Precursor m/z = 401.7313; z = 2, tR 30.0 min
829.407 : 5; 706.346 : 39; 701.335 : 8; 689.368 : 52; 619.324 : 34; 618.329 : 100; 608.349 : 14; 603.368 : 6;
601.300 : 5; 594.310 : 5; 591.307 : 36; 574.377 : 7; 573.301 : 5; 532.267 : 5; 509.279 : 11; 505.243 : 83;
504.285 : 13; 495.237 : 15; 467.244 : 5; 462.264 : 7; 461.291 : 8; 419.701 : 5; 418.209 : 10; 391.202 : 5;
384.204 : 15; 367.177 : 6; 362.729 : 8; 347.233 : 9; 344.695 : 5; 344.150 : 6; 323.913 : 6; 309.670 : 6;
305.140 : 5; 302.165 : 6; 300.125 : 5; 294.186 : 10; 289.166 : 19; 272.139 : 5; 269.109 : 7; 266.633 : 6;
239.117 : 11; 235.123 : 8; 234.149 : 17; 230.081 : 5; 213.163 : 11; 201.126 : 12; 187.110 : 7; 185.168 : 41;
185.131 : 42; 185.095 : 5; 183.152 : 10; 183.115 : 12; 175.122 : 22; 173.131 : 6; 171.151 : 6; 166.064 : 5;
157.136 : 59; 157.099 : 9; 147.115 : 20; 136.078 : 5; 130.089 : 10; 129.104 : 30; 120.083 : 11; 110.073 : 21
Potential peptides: {"LAISENR": "near certain, 99%"}
Molecular formula: C33H59N11O12; Monoisotopic mass: 801.4345 Da; Matched intensity: 44%; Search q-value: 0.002; Precursor neutral mass: 801.448 Da; Order not fixed by the main ion series: none
Interpreted peaks: y1+ at 175.122, y2+ at 289.166, y3+ at 418.209, y4+ at 505.243, y5+ at 618.329, y5++ at 309.670, y6+ at 689.368, b2+ at 185.131, y2-NH3+ at 272.139, y5-NH3+ at 601.300, a2+ at 157.136, internal IS-CO at 173.131, internal IS-H2O at 183.115, internal IS at 201.126
Likely co-fragmented peptide: HTQQVVNTFK (3+, m/z 401.22): y1+ at 147.115, b2+ at 239.117, y2+ at 294.186, b3+ at 367.177, b4+ at 495.237, y4+ at 509.279, b5+ at 594.310, y5+ at 608.349

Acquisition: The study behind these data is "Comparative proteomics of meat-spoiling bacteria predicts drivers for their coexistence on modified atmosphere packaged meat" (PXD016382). The sample: material: bacterial cells; medium: meat simulation medium; time: exponential growth phase. Proteins were proteolysed with trypsin. The spectra come from Q Exactive HF-X, and fragmentation was by HCD.